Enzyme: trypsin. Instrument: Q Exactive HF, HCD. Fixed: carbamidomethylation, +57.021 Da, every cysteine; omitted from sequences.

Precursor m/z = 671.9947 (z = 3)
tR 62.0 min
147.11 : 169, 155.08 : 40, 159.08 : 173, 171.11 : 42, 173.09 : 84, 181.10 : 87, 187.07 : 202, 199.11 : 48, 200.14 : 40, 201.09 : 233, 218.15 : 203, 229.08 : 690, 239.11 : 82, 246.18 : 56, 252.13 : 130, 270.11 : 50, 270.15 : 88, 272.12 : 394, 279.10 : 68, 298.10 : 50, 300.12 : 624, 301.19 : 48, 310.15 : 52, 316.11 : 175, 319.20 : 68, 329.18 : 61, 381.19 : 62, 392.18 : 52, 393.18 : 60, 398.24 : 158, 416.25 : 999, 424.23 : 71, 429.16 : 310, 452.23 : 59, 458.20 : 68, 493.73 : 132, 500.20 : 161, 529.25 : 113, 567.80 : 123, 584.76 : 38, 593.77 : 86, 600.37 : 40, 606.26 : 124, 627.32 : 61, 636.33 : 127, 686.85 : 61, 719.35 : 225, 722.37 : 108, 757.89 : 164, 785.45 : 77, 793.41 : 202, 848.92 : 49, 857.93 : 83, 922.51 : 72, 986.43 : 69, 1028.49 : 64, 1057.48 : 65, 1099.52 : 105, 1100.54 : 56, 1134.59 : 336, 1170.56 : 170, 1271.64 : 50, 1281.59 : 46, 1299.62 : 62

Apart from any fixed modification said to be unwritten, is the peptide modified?
Yes, record acetylation on the N-terminus.

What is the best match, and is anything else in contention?
[+42.0106]-ADAEAAATHPDHGQAIPTAK, probability 99%

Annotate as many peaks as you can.
y(4) 416.25
b(2) 229.08
b(3) 300.12
a(3) 272.12
y(11) 1134.59
b(4) 429.16
a(2) 201.09
y(2) 218.15
int DA 187.07
y(16)++ 793.41
int DAE 316.11
int DA-CO 159.08
y(1) 147.11
y(15)++ 757.89
b(5) 500.20
y(4)-H2O 398.24
int PTA-H2O 252.13
y(12)++ 636.33
b(12)-H2O++ 606.26
y(11)++ 567.80
y(14)++ 722.37
int PTA 270.15
int PT-H2O 181.10
int AT 173.09
y(17)++ 857.93
int TH 239.11
y(8) 785.45
y(9) 922.51
y(3) 319.20
int AATH 381.19
y(12)-H2O++ 627.32
y(13)++ 686.85
int ATH 310.15
int DAE-H2O 298.10
y(17)-H2O++ 848.92
int PT 199.11
y(3)-H2O 301.19
int PT-CO 171.11
y(6) 600.37
y(2)-H2O 200.14
int AT-H2O 155.08

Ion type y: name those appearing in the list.
y1, y2, y3, y4, y6, y8, y9, y11, y12, y13, y14, y15, y16 and y17.